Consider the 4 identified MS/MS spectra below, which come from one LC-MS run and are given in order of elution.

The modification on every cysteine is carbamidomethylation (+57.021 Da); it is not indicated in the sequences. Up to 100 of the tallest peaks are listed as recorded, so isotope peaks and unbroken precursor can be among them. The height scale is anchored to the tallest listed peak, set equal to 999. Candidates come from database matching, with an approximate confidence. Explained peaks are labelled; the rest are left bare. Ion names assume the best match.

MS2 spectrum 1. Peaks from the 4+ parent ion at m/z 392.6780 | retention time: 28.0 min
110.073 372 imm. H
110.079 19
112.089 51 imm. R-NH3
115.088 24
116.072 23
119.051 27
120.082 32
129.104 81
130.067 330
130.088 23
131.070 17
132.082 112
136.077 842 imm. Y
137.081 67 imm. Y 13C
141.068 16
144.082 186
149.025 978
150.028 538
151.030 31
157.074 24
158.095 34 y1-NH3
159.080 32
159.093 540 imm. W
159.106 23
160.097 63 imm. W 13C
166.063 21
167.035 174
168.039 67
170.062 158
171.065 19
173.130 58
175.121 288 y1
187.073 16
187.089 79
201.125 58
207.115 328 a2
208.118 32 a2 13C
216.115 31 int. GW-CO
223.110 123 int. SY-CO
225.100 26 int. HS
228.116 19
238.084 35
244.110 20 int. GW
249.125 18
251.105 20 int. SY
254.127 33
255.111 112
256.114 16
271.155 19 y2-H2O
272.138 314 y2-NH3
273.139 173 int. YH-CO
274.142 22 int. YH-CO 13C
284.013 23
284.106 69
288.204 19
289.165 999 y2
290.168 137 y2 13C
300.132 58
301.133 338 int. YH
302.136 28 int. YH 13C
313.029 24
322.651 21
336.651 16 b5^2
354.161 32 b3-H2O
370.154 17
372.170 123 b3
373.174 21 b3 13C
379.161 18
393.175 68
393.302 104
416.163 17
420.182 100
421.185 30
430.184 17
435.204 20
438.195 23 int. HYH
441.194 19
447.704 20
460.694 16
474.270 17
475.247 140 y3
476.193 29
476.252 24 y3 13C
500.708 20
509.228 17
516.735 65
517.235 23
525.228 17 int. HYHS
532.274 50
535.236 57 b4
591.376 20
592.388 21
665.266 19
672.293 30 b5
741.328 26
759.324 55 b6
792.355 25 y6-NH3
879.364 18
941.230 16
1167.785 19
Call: AYHYHSYNGWNR
ID confidence: 99%
Other candidates: none in contention
Calculated monoisotopic mass: 1566.6753 Da; Mass error: +4.9 ppm

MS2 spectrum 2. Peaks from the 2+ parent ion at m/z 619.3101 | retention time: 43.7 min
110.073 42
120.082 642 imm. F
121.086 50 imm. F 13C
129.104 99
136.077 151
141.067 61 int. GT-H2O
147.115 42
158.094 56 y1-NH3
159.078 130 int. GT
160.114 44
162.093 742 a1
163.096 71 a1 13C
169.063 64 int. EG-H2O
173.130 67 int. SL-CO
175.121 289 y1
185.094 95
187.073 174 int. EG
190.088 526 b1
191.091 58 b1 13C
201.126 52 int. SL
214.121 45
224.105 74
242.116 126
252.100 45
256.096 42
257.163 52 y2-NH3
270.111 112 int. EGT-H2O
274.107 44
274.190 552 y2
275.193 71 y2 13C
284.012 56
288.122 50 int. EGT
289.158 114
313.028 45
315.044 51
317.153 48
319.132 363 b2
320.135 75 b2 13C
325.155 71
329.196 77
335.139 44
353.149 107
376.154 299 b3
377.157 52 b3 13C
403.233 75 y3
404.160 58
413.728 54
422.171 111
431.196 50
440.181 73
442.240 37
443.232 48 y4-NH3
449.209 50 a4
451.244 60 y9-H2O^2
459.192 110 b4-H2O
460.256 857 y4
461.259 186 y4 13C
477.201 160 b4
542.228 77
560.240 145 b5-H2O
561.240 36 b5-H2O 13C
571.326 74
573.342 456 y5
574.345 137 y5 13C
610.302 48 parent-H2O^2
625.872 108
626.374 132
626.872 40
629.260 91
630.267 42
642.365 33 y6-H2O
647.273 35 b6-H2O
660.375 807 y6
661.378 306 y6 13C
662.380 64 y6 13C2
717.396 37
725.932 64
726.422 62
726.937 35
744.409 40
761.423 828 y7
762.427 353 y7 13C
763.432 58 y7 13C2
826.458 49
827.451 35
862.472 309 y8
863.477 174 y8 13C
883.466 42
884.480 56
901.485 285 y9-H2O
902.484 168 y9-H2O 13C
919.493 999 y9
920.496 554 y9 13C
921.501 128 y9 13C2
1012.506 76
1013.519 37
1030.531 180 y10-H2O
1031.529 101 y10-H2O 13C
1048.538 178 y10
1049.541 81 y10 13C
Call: [Acetyl]-FEGTTSLGEVR
ID confidence: 99%
Other candidates: none in contention
Calculated monoisotopic mass: 1236.5986 Da; Mass error: +5.7 ppm

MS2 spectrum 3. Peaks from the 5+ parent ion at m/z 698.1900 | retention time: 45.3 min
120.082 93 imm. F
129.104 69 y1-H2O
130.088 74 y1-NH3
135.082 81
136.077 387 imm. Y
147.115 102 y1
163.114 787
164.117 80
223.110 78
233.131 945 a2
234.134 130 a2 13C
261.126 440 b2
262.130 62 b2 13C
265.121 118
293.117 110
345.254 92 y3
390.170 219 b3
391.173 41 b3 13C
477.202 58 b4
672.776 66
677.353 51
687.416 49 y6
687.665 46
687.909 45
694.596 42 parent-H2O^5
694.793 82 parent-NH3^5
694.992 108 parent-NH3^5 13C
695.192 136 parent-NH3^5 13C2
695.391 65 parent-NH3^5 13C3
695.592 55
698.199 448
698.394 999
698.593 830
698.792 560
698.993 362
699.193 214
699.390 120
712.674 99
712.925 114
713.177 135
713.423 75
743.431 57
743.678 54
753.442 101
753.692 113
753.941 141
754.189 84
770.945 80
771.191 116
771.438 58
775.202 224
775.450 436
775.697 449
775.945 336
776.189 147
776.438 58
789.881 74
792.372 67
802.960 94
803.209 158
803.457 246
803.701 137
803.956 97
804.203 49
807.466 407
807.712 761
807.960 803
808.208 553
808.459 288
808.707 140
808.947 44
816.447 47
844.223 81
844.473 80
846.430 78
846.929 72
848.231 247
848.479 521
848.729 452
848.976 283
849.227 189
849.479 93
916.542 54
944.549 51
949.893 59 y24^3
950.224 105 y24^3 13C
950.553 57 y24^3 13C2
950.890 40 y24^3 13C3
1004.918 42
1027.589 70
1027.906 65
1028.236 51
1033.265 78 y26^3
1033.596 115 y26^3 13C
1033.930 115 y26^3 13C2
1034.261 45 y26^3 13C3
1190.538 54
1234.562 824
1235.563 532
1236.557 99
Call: PYESYTGQNVKLRYFLRATISRRLNDVVK
ID confidence: 90%
Other candidates: none in contention
Calculated monoisotopic mass: 3485.8896 Da; Mass error: +6.9 ppm

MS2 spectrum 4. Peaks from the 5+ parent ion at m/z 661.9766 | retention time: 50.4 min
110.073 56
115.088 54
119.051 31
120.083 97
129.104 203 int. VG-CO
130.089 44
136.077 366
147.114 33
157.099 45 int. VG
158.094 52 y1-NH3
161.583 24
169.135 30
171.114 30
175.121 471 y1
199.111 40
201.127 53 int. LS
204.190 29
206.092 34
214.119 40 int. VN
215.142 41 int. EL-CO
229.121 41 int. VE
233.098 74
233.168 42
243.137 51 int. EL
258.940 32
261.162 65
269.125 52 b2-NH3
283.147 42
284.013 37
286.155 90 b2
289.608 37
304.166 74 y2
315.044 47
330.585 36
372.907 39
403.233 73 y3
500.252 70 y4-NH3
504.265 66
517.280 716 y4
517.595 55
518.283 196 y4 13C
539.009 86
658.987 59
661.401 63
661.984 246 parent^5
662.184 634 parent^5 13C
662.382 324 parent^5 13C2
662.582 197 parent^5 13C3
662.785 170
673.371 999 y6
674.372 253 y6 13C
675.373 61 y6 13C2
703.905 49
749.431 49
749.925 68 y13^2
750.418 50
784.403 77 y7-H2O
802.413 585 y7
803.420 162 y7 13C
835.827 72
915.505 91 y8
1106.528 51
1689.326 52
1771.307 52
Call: ERERQELRILVGTNLVRLSQLEGVNVER
ID confidence: 90%
Other candidates: none in contention
Calculated monoisotopic mass: 3304.8328 Da; Mass error: +4.2 ppm

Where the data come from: The sample derives from Homo sapiens. enzyme=trypsin. Precursor fragmentation: HCD.